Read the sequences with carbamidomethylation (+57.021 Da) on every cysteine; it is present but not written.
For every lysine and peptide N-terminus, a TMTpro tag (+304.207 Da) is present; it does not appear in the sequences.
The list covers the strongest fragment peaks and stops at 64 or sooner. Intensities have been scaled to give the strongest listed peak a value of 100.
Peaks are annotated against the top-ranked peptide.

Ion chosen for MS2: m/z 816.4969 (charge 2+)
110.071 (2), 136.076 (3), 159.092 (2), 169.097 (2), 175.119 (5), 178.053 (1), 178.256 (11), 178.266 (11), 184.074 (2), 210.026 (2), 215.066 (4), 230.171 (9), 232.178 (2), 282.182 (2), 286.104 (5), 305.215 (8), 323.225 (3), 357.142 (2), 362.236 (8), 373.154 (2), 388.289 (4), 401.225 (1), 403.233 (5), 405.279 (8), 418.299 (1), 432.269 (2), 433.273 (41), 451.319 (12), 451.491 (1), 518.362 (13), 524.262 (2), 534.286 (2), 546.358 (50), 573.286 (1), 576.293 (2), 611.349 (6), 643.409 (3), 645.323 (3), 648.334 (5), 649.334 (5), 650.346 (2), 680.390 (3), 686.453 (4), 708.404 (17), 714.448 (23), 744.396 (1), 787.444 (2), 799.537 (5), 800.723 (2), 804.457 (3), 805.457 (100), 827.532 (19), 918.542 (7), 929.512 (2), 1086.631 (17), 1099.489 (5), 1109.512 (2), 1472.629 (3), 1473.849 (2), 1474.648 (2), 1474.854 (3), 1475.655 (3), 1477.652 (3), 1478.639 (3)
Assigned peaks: 451.319 = y1 +K | 611.349 = y2 +C | 708.404 = y3 +P | 805.457 = y4 +P | 918.542 = y5 +L | 1086.631 = y7 +PA | 362.236 = b1 +G | 433.273 = b2 +A | 546.358 = b3 +I | 643.409 = b4 +P | 714.448 = b5 +A | 827.532 = b6 +L | 787.444 = y4-H2O | 405.279 = a2 | 518.362 = a3 | 686.453 = a5 | 799.537 = a6 | 169.097 = int PA | 282.182 = int AIP | 305.215 = intact tag
Potential peptides: {"GAIPALPPCK": "firm"}
Modified residues: only the fixed ones | Molecular formula: C62[13C]14H128N14[15N]4O18S | Precursor error: +4.1 ppm | Cleavages seen: 9 of 9 | Protein match: Mitochondrial-processing peptidase subunit beta (Pmpcb, Q9CXT8) | Location: 269-278 | Stretches of unproven order: none

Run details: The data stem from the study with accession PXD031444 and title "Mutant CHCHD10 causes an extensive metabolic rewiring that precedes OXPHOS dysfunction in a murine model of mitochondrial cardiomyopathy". Biological source: Mus musculus. Recorded for this sample: material: heart. Digest: trypsin. Which instrument and fragmentation? Orbitrap Fusion Lumos and HCD.